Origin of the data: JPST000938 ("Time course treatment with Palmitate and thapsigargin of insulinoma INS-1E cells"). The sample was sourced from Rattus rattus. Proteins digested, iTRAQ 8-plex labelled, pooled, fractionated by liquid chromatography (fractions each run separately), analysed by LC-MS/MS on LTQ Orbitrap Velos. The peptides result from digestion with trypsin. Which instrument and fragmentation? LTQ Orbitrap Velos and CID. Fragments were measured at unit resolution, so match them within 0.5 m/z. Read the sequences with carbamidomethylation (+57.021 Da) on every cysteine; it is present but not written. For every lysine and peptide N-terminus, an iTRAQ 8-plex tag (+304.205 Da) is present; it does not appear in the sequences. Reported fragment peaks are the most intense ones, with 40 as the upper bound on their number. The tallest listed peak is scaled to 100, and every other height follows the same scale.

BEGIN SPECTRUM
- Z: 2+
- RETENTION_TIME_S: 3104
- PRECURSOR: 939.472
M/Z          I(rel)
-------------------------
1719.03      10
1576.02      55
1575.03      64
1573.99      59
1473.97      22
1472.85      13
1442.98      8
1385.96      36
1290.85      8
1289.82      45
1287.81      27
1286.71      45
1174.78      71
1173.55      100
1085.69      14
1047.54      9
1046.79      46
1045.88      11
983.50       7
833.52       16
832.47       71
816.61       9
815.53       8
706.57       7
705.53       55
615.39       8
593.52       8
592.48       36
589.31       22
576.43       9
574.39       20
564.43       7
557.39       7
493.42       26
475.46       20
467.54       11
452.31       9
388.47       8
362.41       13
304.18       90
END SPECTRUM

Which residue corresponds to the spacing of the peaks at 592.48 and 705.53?
The interval measures 113.05 and matches leucine or isoleucine (L/I), residue mass 113.08.

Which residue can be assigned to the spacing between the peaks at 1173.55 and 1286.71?
It works out to 113.16, which fits leucine or isoleucine (L/I) (residue mass 113.08).

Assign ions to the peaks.
y2 +ER = 304.18; y5 +VAD = 589.31; y7 +QD = 832.47; y10 +PED = 1173.55; y11 +L = 1286.71; y12 +V = 1385.96; y13 +S = 1472.85; b2 +TS = 493.42; b3 +V = 592.48; b4 +L = 705.53; b7 +PED = 1046.79; b9 +QD = 1289.82; b12 +VAD = 1575.03; y7-NH3 = 815.53; b2-H2O = 475.46; b3-H2O = 574.39; b11-NH3 = 1442.98; a3 = 564.43; b3 iso1 = 593.52; b4 iso1 = 706.57; y7 iso1 = 833.52; y11 iso1 = 1287.81; b9 iso1 = 1290.85; b12 iso1 = 1576.02

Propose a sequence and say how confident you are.
1. TSVLPEDQDVADER	99%

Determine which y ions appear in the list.
y2, y5, y7, y10, y11, y12 and y13.